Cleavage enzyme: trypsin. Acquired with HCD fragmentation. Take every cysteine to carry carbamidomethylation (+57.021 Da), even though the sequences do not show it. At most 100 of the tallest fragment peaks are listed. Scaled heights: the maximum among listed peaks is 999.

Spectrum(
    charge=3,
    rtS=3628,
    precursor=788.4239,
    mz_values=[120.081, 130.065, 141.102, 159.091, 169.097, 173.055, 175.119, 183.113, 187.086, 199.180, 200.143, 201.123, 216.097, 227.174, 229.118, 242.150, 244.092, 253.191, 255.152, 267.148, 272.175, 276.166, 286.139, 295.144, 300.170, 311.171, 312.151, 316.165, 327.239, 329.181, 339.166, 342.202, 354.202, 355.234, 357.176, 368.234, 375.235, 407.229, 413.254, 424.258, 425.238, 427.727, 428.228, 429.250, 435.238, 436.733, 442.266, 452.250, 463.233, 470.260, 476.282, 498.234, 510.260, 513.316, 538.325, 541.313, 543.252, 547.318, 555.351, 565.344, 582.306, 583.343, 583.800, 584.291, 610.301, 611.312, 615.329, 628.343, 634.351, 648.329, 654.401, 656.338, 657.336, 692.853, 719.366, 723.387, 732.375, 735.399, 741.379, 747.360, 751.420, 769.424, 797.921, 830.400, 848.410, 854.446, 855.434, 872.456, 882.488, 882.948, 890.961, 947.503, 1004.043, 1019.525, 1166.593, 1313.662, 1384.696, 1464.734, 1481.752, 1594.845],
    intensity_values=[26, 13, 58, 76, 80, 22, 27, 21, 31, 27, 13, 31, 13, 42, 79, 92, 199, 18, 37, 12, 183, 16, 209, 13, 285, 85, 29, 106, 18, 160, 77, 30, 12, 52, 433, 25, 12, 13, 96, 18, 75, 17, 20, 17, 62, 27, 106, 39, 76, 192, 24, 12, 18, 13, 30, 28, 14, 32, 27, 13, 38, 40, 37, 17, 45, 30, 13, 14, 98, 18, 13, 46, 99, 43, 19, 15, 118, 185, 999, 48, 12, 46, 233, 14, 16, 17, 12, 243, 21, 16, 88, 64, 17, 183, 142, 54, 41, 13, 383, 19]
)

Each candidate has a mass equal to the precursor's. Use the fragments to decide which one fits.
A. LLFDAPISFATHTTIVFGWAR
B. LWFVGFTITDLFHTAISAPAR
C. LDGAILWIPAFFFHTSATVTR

Result: C, LDGAILWIPAFFFHTSATVTR.

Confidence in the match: 0.99
Peak annotations: 120.081 (immonium F); 141.102 (int PA-CO); 159.091 (immonium W); 169.097 (int PA); 173.055 (int DG); 175.119 (y_1); 199.180 (int IL-CO); 201.123 (a_2); 227.174 (int IL); 229.118 (b_2); 242.150 (int GAI); 244.092 (int DGA); 267.148 (int FF-CO); 272.175 (int LW-CO); 276.166 (y_2); 286.139 (b_3); 295.144 (int FF); 300.170 (int LW); 316.165 (int PAF); 329.181 (a_4); 339.166 (b_4-H2O); 355.234 (int GAIL); 357.176 (b_4); 375.235 (y_3); 413.254 (int ILW); 427.727 (y_8-H2O 2+); 429.250 (int IPAF); 436.733 (y_8 2+); 442.266 (a_5); 452.250 (b_5-H2O); 463.233 (int PAFF); 470.260 (b_5); 476.282 (y_4); 547.318 (y_5); 555.351 (a_6); 583.343 (b_6); 583.800 (y_10 2+); 610.301 (int PAFFF); 634.351 (y_6); 648.329 (y_11-H2O 2+); 657.336 (y_11 2+); 692.853 (y_12 2+); 732.375 (y_13-H2O 2+); 735.399 (y_7); 741.379 (y_13 2+); 747.360 (int PAFFFH); 769.424 (b_7); 797.921 (y_14 2+); 854.446 (y_8-H2O); 855.434 (y_8-NH3); 872.456 (y_8); 890.961 (y_15 2+); 947.503 (y_16 2+); 1004.043 (y_17 2+); 1019.525 (y_9); 1166.593 (y_10); 1313.662 (y_11); 1384.696 (y_12); 1464.734 (y_13-NH3); 1481.752 (y_13); 1594.845 (y_14)